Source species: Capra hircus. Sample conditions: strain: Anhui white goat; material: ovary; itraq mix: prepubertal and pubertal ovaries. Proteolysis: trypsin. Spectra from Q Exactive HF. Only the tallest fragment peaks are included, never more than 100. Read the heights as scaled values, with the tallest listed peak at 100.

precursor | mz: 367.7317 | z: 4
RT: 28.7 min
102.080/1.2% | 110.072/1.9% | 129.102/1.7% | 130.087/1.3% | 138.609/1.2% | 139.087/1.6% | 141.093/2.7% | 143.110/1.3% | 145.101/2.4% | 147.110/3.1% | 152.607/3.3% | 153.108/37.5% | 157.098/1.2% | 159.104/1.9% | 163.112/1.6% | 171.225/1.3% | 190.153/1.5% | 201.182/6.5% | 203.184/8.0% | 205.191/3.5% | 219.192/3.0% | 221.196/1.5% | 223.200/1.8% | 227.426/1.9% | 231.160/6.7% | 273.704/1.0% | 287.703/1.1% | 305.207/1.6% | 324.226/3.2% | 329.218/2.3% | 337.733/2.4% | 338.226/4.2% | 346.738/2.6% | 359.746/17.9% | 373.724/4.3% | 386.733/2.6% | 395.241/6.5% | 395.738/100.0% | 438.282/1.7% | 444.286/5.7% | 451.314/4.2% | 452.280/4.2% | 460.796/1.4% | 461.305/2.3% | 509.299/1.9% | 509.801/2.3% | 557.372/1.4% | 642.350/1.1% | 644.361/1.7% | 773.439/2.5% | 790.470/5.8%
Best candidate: [+304.2054]-RLTDLNK[+304.2054] - very strong
Chemical formula: C50[13C]14H114N18[15N]2O18
Calculated mass: 1466.9030 Da
Matched intensity: 50%
Backbone bonds with an ion: 6 of 6
Order not shown by the fragments: none
Peak labels: 451.314 [y1] | 461.305 [b1] | 231.160 [b1 2+] | 287.703 [b2 2+] | 338.226 [b3 2+] | 790.470 [b4] | 395.738 [b4 2+] | 452.280 [b5 2+] | 509.299 [b6 2+] | 557.372 [b2-NH3] | 329.218 [b3-H2O 2+] | 773.439 [b4-NH3] | 386.733 [b4-H2O 2+] | 509.801 [b6 2+ isotope]